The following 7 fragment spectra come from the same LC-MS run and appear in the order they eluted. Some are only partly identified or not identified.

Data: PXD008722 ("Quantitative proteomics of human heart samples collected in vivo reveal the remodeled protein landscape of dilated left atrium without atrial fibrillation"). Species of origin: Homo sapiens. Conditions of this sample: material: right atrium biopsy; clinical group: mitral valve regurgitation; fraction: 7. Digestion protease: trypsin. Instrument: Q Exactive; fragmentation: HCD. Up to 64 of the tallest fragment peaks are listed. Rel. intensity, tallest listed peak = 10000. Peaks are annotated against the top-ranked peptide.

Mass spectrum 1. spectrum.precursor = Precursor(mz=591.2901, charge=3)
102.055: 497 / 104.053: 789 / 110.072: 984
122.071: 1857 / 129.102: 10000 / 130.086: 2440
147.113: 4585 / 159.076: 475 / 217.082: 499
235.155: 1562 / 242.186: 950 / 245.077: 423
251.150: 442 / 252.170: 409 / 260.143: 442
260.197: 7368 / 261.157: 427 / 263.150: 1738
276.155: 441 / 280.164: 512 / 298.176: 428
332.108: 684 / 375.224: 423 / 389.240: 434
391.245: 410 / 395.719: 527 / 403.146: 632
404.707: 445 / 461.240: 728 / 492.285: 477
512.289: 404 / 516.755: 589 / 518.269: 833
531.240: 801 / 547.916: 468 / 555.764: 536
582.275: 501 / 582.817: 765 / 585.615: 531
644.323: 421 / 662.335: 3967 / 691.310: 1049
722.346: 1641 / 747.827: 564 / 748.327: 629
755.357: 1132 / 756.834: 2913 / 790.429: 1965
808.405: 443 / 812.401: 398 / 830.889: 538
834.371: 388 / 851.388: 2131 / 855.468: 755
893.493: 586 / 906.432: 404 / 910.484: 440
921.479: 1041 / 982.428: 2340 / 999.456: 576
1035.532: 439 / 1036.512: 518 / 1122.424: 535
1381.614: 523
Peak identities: none
Interpretation: no reliable match

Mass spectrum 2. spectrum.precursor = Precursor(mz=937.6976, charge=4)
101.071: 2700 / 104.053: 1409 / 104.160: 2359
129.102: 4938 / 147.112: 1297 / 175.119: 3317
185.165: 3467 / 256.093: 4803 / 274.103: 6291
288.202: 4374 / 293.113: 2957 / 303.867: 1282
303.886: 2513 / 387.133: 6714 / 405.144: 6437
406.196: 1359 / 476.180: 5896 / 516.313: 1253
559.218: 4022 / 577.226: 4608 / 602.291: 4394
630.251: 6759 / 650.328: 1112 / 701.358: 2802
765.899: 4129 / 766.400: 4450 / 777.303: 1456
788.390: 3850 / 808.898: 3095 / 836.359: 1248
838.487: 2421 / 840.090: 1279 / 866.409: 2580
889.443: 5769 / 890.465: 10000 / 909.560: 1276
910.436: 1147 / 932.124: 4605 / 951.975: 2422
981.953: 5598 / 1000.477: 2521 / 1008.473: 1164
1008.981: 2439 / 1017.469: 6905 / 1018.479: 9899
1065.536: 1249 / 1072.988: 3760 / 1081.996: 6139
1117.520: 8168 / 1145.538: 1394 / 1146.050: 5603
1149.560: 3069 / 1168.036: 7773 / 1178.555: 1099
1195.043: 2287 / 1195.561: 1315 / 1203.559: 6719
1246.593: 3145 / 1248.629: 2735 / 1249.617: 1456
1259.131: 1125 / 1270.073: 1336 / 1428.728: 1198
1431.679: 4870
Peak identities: none
Interpretation: no confident match

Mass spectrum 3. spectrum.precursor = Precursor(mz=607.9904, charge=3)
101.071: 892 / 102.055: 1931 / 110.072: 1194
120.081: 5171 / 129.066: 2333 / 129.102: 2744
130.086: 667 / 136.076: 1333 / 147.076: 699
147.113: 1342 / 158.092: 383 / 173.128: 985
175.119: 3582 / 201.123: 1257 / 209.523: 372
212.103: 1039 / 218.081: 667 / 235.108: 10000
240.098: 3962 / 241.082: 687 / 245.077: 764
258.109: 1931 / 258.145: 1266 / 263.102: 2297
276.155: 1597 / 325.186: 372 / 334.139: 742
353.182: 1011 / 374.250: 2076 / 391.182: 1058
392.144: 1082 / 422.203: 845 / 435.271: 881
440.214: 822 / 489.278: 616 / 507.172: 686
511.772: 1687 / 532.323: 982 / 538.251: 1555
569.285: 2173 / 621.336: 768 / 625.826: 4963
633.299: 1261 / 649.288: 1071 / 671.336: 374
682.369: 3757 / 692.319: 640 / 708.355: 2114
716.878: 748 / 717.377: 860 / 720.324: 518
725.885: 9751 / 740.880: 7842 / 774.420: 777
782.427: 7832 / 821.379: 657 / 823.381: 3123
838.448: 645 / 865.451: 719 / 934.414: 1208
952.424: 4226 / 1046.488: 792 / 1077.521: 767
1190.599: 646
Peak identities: none
Interpretation: no peptide assigned

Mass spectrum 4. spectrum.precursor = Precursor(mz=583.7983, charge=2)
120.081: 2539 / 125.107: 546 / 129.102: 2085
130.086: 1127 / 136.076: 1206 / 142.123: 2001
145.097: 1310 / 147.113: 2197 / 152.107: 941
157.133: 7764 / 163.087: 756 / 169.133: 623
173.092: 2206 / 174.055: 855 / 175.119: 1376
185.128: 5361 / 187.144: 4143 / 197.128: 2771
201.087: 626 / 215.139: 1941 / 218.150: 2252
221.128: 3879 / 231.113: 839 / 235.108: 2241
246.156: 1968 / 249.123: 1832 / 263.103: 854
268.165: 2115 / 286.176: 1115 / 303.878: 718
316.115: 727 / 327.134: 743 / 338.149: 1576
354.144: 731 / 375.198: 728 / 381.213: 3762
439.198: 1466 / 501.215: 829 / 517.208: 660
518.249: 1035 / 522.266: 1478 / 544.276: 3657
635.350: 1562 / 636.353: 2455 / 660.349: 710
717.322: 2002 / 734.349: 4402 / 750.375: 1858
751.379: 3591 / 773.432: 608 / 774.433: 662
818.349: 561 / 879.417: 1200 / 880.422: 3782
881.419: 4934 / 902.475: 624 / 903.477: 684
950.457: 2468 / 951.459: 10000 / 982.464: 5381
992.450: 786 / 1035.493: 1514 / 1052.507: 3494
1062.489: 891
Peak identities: none
Interpretation: no peptide assigned

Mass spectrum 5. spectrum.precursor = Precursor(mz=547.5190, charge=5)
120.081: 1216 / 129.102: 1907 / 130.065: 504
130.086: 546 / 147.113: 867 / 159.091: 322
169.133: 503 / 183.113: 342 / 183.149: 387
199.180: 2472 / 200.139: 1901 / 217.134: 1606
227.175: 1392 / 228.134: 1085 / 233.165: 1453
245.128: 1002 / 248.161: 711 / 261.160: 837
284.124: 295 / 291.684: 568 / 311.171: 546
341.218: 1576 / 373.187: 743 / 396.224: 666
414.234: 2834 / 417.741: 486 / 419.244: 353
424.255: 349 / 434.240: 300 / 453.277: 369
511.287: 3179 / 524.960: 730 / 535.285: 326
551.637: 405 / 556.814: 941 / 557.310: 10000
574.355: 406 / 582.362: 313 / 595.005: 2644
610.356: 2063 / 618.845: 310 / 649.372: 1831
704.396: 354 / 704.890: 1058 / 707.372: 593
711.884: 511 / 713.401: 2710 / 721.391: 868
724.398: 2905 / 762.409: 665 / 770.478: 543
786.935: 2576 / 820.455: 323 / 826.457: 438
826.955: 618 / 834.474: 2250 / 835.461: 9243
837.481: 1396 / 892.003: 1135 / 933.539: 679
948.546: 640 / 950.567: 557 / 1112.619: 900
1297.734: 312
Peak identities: none
Interpretation: unknown

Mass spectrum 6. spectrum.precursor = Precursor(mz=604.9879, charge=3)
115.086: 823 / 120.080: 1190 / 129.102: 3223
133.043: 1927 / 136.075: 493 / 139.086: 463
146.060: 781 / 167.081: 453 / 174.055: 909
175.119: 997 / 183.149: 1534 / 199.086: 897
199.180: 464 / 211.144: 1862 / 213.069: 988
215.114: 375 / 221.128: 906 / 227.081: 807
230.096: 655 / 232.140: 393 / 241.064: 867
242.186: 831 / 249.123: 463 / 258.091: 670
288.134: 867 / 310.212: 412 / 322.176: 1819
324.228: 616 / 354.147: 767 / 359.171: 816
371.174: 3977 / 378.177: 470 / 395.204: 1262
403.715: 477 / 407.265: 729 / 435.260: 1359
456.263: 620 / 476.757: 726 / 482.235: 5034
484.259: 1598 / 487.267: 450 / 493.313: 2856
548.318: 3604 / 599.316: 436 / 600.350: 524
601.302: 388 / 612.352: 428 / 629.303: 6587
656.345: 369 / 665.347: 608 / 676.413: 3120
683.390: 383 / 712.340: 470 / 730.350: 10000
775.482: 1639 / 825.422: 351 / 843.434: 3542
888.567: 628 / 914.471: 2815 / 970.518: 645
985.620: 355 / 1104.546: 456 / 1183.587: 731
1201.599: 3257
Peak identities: none
Interpretation: none found
Seems to contain ions of: C[+57.0215]PLLKPWALTFSYGR (3+), giving y1+ = 175.119; y2+ = 232.140; b2+ = 258.091; b3+ = 371.174; y3+ = 395.204; y4+ = 482.235; b4+ = 484.259; b5+ = 612.352; y5+ = 629.303; y6+ = 730.350; y7+ = 843.434; y8+ = 914.471

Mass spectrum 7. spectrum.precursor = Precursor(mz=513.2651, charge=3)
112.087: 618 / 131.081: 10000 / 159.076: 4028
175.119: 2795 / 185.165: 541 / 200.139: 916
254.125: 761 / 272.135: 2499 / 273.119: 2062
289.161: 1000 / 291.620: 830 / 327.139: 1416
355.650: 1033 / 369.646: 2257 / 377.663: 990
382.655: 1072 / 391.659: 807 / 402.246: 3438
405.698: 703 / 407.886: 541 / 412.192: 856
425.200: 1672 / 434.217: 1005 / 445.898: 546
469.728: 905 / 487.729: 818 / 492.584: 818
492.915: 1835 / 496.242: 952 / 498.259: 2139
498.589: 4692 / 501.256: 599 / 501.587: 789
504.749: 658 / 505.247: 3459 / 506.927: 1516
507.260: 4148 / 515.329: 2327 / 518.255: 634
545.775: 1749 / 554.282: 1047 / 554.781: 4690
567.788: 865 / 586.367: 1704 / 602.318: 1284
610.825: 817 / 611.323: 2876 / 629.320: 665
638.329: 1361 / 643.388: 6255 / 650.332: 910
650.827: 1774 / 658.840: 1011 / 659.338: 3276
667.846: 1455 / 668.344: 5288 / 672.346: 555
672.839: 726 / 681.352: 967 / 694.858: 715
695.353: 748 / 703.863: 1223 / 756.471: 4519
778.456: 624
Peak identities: none
Interpretation: unidentified